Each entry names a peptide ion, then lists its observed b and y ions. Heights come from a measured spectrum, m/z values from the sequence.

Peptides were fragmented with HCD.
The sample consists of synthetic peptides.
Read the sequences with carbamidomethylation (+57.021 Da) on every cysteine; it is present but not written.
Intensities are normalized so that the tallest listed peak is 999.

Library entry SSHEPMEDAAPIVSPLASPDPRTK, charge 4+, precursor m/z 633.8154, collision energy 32
m/z 501.31 | RelativeIntensity 999 | label y4; m/z 739.42 | RelativeIntensity 500 | label y14++; m/z 634.35 | RelativeIntensity 330 | label y12++; m/z 493.28 | RelativeIntensity 240 | label y14+++; m/z 1081.60 | RelativeIntensity 240 | label y10
m/z 441.17 | RelativeIntensity 230 | label b4; m/z 1055.41 | RelativeIntensity 220 | label b10; m/z 541.30 | RelativeIntensity 210 | label y10++; m/z 984.37 | RelativeIntensity 200 | label b9; m/z 457.17 | RelativeIntensity 190 | label b8++
m/z 913.34 | RelativeIntensity 180 | label b8; m/z 492.69 | RelativeIntensity 160 | label b9++; m/z 584.82 | RelativeIntensity 160 | label y11++; m/z 1168.63 | RelativeIntensity 150 | label y11; m/z 800.43 | RelativeIntensity 140 | label y7
m/z 713.39 | RelativeIntensity 130 | label y6; m/z 871.46 | RelativeIntensity 130 | label y8; m/z 357.20 | RelativeIntensity 120 | label y6++; m/z 1267.70 | RelativeIntensity 110 | label y12; m/z 669.27 | RelativeIntensity 80 | label b6
m/z 798.31 | RelativeIntensity 70 | label b7; m/z 251.16 | RelativeIntensity 60 | label y4++; m/z 147.11 | RelativeIntensity 50 | label y1; m/z 312.13 | RelativeIntensity 40 | label b3; m/z 399.66 | RelativeIntensity 40 | label b7++
m/z 538.23 | RelativeIntensity 40 | label b5; m/z 690.90 | RelativeIntensity 40 | label y13++; m/z 436.24 | RelativeIntensity 30 | label y8++; m/z 774.94 | RelativeIntensity 30 | label y15++; m/z 400.72 | RelativeIntensity 20 | label y7++
m/z 528.21 | RelativeIntensity 20 | label b10++

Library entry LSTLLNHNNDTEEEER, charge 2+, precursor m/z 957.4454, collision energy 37
m/z 792.34 | RelativeIntensity 999 | label y6; m/z 304.16 | RelativeIntensity 785 | label y2; m/z 1135.45 | RelativeIntensity 785 | label y9; m/z 175.12 | RelativeIntensity 589 | label y1; m/z 1386.55 | RelativeIntensity 589 | label y11
m/z 1272.51 | RelativeIntensity 535 | label y10; m/z 302.17 | RelativeIntensity 464 | label b3; m/z 1021.41 | RelativeIntensity 428 | label y8; m/z 562.25 | RelativeIntensity 357 | label y4; m/z 433.20 | RelativeIntensity 303 | label y3
m/z 907.36 | RelativeIntensity 232 | label y7; m/z 636.76 | RelativeIntensity 214 | label y10++; m/z 1499.64 | RelativeIntensity 214 | label y12; m/z 691.29 | RelativeIntensity 178 | label y5; m/z 415.26 | RelativeIntensity 161 | label b4
m/z 201.12 | RelativeIntensity 143 | label b2; m/z 750.32 | RelativeIntensity 54 | label y12++; m/z 779.44 | RelativeIntensity 54 | label b7

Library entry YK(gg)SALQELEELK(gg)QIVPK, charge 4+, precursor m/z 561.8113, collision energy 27
m/z 244.17 | RelativeIntensity 999 | label y2; m/z 677.36 | RelativeIntensity 559 | label b5; m/z 564.28 | RelativeIntensity 410 | label b4; m/z 720.41 | RelativeIntensity 300 | label y11++; m/z 655.89 | RelativeIntensity 260 | label y10++
m/z 343.23 | RelativeIntensity 250 | label y3; m/z 584.38 | RelativeIntensity 240 | label y5; m/z 403.21 | RelativeIntensity 170 | label b6++; m/z 599.35 | RelativeIntensity 170 | label y9++; m/z 934.46 | RelativeIntensity 160 | label b7
m/z 826.51 | RelativeIntensity 150 | label y6; m/z 784.44 | RelativeIntensity 130 | label y12++; m/z 805.42 | RelativeIntensity 130 | label b6; m/z 467.74 | RelativeIntensity 120 | label b7++; m/z 456.32 | RelativeIntensity 110 | label y4
m/z 1068.64 | RelativeIntensity 110 | label y8; m/z 136.07 | RelativeIntensity 100 | label imm Y; m/z 339.18 | RelativeIntensity 80 | label b5++; m/z 406.21 | RelativeIntensity 80 | label b2; m/z 1197.68 | RelativeIntensity 80 | label y9
m/z 939.60 | RelativeIntensity 70 | label y7; m/z 147.11 | RelativeIntensity 60 | label y1; m/z 413.76 | RelativeIntensity 60 | label y6++; m/z 470.30 | RelativeIntensity 60 | label y7++; m/z 524.28 | RelativeIntensity 60 | label b8++
m/z 694.39 | RelativeIntensity 60 | label y16+++; m/z 523.29 | RelativeIntensity 50 | label y12+++; m/z 534.82 | RelativeIntensity 50 | label y8++; m/z 653.32 | RelativeIntensity 40 | label b10++; m/z 830.93 | RelativeIntensity 40 | label b12++
m/z 894.96 | RelativeIntensity 40 | label b13++; m/z 282.64 | RelativeIntensity 30 | label b4++; m/z 493.24 | RelativeIntensity 30 | label b3; m/z 588.80 | RelativeIntensity 30 | label b9++; m/z 437.59 | RelativeIntensity 20 | label y10+++
m/z 709.86 | RelativeIntensity 20 | label b11++; m/z 951.50 | RelativeIntensity 20 | label b14++; m/z 1047.55 | RelativeIntensity 20 | label b8; m/z 1305.63 | RelativeIntensity 20 | label b10; m/z 292.69 | RelativeIntensity 10 | label y5++
m/z 560.99 | RelativeIntensity 10 | label y13+++; m/z 840.98 | RelativeIntensity 10 | label y13++